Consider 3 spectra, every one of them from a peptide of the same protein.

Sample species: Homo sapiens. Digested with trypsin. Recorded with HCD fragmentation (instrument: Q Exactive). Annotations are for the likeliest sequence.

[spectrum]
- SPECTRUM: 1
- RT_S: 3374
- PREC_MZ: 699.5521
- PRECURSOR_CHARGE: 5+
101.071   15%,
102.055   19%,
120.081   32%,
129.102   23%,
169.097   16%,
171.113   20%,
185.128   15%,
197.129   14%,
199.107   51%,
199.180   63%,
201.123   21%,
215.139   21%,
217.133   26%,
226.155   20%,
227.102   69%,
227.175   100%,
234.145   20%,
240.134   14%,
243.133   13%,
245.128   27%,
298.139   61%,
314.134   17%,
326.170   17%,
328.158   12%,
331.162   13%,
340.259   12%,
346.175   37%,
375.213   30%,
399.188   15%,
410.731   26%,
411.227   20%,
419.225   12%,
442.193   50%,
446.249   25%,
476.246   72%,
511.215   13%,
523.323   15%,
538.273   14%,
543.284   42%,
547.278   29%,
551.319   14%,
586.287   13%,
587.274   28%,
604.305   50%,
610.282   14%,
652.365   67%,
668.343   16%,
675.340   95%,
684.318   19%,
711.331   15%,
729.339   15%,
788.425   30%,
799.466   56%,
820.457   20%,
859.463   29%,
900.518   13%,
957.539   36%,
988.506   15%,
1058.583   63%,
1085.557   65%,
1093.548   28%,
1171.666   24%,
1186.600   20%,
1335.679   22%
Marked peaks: [(234.15, "y2 +SK"), (419.23, "y4 +GQ"), (476.25, "y5 +G"), (604.31, "y6 +Q"), (675.34, "y7 +A"), (788.43, "y8 +I"), (859.46, "y9 +A"), (988.51, "y10 +E"), (1085.56, "y11 +P"), (543.28, "y11(2+)"), (1186.60, "y12 +T"), (199.11, "b2 +TP"), (523.32, "b5 +KPV"), (652.37, "b6 +E"), (375.21, "b7(2+) +P"), (820.46, "b8 +A"), (410.73, "b8(2+)"), (446.25, "b9(2+) +A"), (1093.55, "b11 +SD"), (547.28, "b11(2+)"), (1335.68, "b13 +LE"), (668.34, "b13(2+)"), (129.10, "y1-18"), (587.27, "y6-17"), (538.27, "b11-18(2+)"), (171.11, "a2"), (169.10, "int PA"), (185.13, "int AI"), (197.13, "int PV"), (201.12, "int VT"), (215.14, "int LE-28"), (217.13, "int PF-28"), (226.16, "int PK"), (227.10, "int EP"), (240.13, "int PAA"), (243.13, "int LE"), (245.13, "int PF"), (298.14, "int EPA"), (314.13, "int PTD"), (326.17, "int PVE"), (346.18, "int PFT"), (399.19, "int TPEA"), (442.19, "int PTDQ"), (551.32, "int PKPVE"), (101.07, "Q immonium"), (102.06, "E immonium"), (120.08, "F immonium")]
Best match: TPKPVEPAASDLEPFTPTDQSVTPEAIAQGGQSK
Confidence: 0.99
Other contenders: none

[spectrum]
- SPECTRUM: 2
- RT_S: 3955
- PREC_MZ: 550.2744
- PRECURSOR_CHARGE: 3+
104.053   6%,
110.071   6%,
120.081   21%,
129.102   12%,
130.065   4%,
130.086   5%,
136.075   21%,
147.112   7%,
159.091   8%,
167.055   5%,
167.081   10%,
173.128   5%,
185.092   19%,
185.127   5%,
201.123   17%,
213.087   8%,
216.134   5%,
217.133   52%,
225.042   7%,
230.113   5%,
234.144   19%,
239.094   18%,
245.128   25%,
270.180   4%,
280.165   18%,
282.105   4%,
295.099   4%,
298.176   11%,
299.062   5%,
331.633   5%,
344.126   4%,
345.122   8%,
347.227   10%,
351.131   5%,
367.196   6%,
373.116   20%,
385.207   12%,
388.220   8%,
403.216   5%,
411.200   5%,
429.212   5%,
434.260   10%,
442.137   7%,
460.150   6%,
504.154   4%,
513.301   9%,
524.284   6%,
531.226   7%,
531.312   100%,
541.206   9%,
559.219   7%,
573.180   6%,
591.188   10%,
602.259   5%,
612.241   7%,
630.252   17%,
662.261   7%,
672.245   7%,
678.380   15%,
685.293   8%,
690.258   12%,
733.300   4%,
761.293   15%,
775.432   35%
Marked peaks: [(147.11, "y1 +K"), (234.14, "y2 +S"), (347.23, "y3 +I"), (434.26, "y4 +S"), (531.31, "y5 +P"), (678.38, "y6 +F"), (775.43, "y7 +P"), (388.22, "y7(2+)"), (344.13, "b3 +MPD"), (504.15, "b4 +C[+57.0215]"), (591.19, "b5 +S"), (690.26, "b6 +V"), (761.29, "b7 +A"), (129.10, "y1-18"), (130.09, "y1-17"), (216.13, "y2-18"), (513.30, "y5-18"), (573.18, "b5-18"), (672.25, "b6-18"), (662.26, "a6"), (733.30, "a7"), (167.08, "int PS-18"), (173.13, "int SI-28"), (185.09, "int PS"), (185.13, "int AL"), (201.12, "int SI"), (213.09, "int PD"), (217.13, "int PF-28"), (245.13, "int PF"), (280.17, "int PSI-18"), (298.18, "int PSI"), (373.12, "int PDC[+57.0215]"), (385.21, "int PSIS"), (429.21, "int PFPS"), (460.15, "int PDC[+57.0215]S"), (559.22, "int PDC[+57.0215]SV"), (630.25, "int PDC[+57.0215]SVA"), (104.05, "M immonium"), (120.08, "F immonium")]
Best match: MPDC[+57.0215]SVALPFPSISK
Confidence: 0.99
Other contenders: none

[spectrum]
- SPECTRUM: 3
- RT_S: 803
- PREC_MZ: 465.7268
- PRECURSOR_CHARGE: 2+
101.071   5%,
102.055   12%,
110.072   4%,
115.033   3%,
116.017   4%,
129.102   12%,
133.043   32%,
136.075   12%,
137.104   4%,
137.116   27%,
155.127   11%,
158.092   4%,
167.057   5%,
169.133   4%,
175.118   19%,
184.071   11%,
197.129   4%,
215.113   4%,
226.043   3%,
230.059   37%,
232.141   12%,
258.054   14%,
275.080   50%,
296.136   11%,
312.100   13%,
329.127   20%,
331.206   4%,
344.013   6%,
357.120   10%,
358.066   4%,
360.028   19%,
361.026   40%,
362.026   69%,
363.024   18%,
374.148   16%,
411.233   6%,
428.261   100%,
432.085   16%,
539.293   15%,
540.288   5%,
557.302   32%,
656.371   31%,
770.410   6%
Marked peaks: [(175.12, "y1 +R"), (232.14, "y2 +G"), (331.21, "y3 +V"), (428.26, "y4 +P"), (557.30, "y5 +E"), (656.37, "y6 +V"), (770.41, "y7 +N"), (275.08, "b2 +C[+57.0215]N"), (374.15, "b3 +V"), (158.09, "y1-17"), (215.11, "y2-17"), (411.23, "y4-17"), (539.29, "y5-18"), (258.05, "b2-17"), (357.12, "b3-17"), (133.04, "a1"), (169.13, "int PV-28"), (197.13, "int PV"), (102.06, "E immonium")]
Best match: C[+57.0215]NVEPVGR
Confidence: 0.99
Other contenders: none

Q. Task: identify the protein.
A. Mediator of DNA damage checkpoint protein 1 (MDC1, Q14676).